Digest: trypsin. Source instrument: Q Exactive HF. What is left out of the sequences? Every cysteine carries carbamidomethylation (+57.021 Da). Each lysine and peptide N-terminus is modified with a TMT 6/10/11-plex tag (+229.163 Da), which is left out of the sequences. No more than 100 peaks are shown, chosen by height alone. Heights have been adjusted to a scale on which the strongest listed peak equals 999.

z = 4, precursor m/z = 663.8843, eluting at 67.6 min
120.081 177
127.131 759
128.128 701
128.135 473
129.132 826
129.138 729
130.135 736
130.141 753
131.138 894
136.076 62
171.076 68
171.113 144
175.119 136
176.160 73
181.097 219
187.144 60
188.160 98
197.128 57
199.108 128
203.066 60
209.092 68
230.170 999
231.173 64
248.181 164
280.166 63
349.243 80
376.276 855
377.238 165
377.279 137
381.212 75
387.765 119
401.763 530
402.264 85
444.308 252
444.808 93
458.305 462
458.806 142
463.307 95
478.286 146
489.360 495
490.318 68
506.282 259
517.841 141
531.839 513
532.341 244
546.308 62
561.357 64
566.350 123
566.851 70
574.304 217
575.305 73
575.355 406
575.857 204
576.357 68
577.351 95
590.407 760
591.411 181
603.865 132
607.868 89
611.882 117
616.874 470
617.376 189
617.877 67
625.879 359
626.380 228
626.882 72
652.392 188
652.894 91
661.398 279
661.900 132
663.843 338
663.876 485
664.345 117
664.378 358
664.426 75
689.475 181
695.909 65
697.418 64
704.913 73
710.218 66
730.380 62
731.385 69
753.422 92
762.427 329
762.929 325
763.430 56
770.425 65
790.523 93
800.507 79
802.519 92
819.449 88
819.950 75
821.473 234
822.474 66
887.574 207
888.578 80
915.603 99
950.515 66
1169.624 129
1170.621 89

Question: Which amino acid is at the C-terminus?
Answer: Lysine (K).

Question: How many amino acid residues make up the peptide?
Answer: Residues: 18.

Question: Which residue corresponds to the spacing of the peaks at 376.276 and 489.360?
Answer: Difference 113.084, in line with leucine or isoleucine (L/I) (residue mass 113.084).

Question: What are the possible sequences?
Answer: KSQIFSTASDNQPTVTIK
Confidence in the match: firm, 99%

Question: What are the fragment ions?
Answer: y1 376.276, y2 489.360, y3 590.407, y4 689.475, y5 790.523, y6 887.574, b3 802.519, b3 2+ 401.763, b4 915.603, b4 2+ 458.305, b5 2+ 531.839, b6 2+ 575.355, b7 2+ 625.879, b8 2+ 661.398, b9 2+ 704.913, b10 2+ 762.427, b11 2+ 819.449, b6-H2O 2+ 566.350, b7-H2O 2+ 616.874, b8-H2O 2+ 652.392, b9-H2O 2+ 695.909, b10-H2O 2+ 753.422, int PT-CO 171.113, int PT-H2O 181.097, int PT 199.108, int SD 203.066, F immonium 120.081, intact tag 230.170, tag reporter 127.131, tag reporter 128.128, tag reporter 128.135, tag reporter 129.132, tag reporter 129.138, tag reporter 130.135, tag reporter 130.141, tag reporter 131.138, intact tag M+1 231.173, y1 M+1 377.279, b3 2+ M+1 402.264, b4 2+ M+1 458.806, b5 2+ M+1 532.341, b6-H2O 2+ M+1 566.851, b6 2+ M+1 575.857, b6 2+ M+2 576.357, y3 M+1 591.411, b7-H2O 2+ M+1 617.376, b7-H2O 2+ M+2 617.877, b7 2+ M+1 626.380, b7 2+ M+2 626.882, b8-H2O 2+ M+1 652.894, b8 2+ M+1 661.900, b10 2+ M+1 762.929, b10 2+ M+2 763.430, b11 2+ M+1 819.950, y6 M+1 888.578